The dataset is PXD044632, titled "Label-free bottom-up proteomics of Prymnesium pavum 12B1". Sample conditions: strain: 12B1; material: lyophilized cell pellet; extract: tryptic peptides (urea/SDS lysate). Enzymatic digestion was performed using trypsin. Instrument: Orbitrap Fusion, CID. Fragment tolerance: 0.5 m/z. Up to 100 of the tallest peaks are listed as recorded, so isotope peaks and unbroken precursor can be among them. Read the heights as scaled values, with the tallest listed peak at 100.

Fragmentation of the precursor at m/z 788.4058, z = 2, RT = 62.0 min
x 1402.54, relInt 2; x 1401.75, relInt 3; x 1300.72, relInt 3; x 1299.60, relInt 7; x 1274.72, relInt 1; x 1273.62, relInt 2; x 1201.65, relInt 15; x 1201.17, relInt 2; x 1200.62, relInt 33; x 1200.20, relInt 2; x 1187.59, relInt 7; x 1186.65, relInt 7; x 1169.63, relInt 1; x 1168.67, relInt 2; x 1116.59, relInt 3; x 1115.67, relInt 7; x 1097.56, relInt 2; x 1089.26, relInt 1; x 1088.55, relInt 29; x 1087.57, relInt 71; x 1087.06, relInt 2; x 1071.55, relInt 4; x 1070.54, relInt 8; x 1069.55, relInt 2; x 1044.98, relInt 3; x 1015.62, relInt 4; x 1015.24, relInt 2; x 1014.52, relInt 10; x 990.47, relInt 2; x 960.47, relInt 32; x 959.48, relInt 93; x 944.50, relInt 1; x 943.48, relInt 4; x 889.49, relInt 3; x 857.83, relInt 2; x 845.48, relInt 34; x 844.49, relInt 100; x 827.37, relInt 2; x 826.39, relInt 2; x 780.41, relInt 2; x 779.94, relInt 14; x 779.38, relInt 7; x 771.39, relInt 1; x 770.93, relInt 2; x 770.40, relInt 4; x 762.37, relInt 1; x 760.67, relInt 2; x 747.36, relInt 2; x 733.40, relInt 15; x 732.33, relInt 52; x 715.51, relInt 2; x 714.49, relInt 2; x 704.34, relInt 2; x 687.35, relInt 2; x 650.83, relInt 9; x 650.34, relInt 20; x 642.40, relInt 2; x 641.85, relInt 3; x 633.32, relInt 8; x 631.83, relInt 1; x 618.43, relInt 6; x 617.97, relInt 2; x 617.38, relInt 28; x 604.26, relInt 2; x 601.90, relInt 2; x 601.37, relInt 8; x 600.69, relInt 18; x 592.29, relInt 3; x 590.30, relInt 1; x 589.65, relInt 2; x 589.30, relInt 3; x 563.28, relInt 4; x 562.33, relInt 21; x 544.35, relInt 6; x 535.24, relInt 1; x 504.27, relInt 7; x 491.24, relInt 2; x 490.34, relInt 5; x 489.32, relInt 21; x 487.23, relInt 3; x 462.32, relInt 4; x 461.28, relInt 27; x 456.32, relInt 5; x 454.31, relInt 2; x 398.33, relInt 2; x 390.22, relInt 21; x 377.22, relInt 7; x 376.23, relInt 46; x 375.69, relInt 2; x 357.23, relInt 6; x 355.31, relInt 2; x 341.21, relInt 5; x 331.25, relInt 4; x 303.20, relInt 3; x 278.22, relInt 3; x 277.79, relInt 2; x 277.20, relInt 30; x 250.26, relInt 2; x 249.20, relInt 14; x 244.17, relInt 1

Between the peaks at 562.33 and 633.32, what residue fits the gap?
Gap of 70.99 observed, consistent with residue mass 71.04 for alanine (A).

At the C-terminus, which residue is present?
Residue: arginine (R).

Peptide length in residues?
It contains 14 residues.

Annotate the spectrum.
y2	303.20
y3	390.22
y4	461.28
y5	562.33
y6	633.32
y7	747.36
y8	844.49
y9	959.48
y10	1087.57
y11	1200.62
y11++	600.69
y12	1299.60
y12++	650.34
b2	277.20
b3	376.23
b4	489.32
b5	617.38
b6	732.33
b8	943.48
b9	1014.52
b10	1115.67
b11	1186.65
b12	1273.62
b13	1401.75
y8-H2O	826.39
y10-H2O	1069.55
y10-NH3	1070.54
b6-H2O	714.49
b10-H2O	1097.56
b11-H2O	1168.67
a2	249.20
a5	589.30
precursor-H2O++	779.38
b3 iso1	377.22
y4 iso1	462.32
b4 iso1	490.34
y5 iso1	563.28
b6 iso1	733.40
y8 iso1	845.48
b8 iso1	944.50
y9 iso1	960.47
y10-NH3 iso1	1071.55
y10 iso1	1088.55
b10 iso1	1116.59
b11 iso1	1187.59
b12 iso1	1274.72
y12 iso1	1300.72

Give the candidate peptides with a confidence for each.
1. LYVIQDPNATASQR [0.99]

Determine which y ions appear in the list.
y2, y3, y4, y5, y6, y7, y8, y9, y10, y11 and y12.